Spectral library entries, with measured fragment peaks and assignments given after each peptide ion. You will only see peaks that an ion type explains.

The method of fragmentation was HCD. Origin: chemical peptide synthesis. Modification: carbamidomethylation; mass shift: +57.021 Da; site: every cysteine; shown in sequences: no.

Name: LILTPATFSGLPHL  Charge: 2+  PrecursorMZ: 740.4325
141.102 3 int(PA-28)
169.097 6 int(PA)
187.144 10 int(LT-28)
199.180 81 a2
215.139 32 int(LT)
227.176 81 b2
235.119 19 int(PH)
252.135 5 int(TPA-18)
269.161 9 y2
270.145 9 int(TPA)
310.212 9 int(ILT-18)
322.246 3 b3-18
328.222 13 int(ILT)
340.260 26 b3
348.204 5 y3-18
366.213 69 y3
423.298 6 b4-18
441.303 13 b4
479.297 3 y4
511.279 10 y10-18^2
520.281 23 y10^2
536.322 7 y5
561.270 4 int(PATFSG)
570.807 7 y11^2
618.344 5 y12-18^2
623.346 12 y6
770.415 14 y7
871.467 17 y8
942.504 14 y9
1021.543 9 y10-18
1039.557 100 y10
1140.605 25 y11
1253.688 26 y12
How sure: very high, 99%

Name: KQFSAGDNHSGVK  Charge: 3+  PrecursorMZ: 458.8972
101.071 7 Imm-Q
110.071 32 Imm-H
120.081 25 b2-18^2
129.102 100 y1-18
130.086 30 y1-17
147.113 29 y1
239.150 8 b2-18
240.134 13 b2-17
257.160 6 b2
390.234 9 y4
396.159 4 int(NHSG)
407.198 4 y8^2
442.717 7 y9^2
527.290 6 y5
813.383 7 y8
848.393 6 b8
884.418 6 y9
971.462 6 y10
How sure: very high, 99%